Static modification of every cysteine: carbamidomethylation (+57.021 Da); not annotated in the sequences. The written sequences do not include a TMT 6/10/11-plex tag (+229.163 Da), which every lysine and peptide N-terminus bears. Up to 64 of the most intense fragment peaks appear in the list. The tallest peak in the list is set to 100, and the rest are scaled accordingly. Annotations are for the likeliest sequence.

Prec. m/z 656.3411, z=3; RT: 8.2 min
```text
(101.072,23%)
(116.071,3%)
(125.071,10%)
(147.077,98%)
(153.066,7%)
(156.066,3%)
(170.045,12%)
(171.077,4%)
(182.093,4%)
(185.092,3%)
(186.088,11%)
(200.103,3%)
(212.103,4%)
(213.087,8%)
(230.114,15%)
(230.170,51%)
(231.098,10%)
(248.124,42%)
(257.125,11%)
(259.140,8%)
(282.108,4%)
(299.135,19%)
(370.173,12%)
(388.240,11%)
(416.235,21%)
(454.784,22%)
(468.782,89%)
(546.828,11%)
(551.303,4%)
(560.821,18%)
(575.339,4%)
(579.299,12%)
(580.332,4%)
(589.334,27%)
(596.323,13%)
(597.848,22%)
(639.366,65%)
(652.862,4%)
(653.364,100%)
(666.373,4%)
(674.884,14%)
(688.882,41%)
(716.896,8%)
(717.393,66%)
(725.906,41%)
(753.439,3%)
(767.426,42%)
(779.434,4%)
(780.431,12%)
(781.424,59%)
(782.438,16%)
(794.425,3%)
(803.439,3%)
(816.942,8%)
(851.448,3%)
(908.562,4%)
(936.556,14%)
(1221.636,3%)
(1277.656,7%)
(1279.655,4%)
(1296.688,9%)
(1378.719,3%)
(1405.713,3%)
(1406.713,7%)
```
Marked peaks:
b8++ 653.364
y1 147.077
b4++ 468.782
b10++ 717.393
b11++ 781.424
whole tag 230.170
y2 248.124
b9++ 688.882
b7++ 589.334
immonium Q 101.072
b2 416.235
b6++ 560.821
y2-H2O 230.114
b4 936.556
b3 579.299
int(PSGQ) 370.173
int(GQ) 186.088
int(GQA) 257.125
a2 388.240
y2-NH3 231.098
b12++ 816.942
a4 908.562
b7-H2O++ 580.332
a3 551.303
b13-H2O++ 851.448
int(PS) 185.092
int(QA) 200.103
Match: GEYKPSGQAGQASTQ
Match probability: 0.99
Molecular formula: C78[13C]8H137N21[15N]2O29; Calculated monoisotopic mass: 1966.0162 Da; Precursor error: -7.5 ppm; Matched intensity: 65%; Cleavages seen: 12 of 14; Protein: Fructose-bisphosphate aldolase B (aldob, Q8JH71); Protein positions: 341-355; Neutral mass: 1966.001 Da; Order not fixed by the main ion series: G1-E2, P5-S6

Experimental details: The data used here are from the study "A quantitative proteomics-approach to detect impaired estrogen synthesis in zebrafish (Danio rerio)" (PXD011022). Sample origin: Danio rerio. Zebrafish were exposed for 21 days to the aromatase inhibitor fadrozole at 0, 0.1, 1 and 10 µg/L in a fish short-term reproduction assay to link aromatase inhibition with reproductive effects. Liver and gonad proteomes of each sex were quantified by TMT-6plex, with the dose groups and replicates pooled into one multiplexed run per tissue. Sample conditions: material: liver; time: 21 days exposure. The proteins had been digested by trypsin. Run on Q Exactive.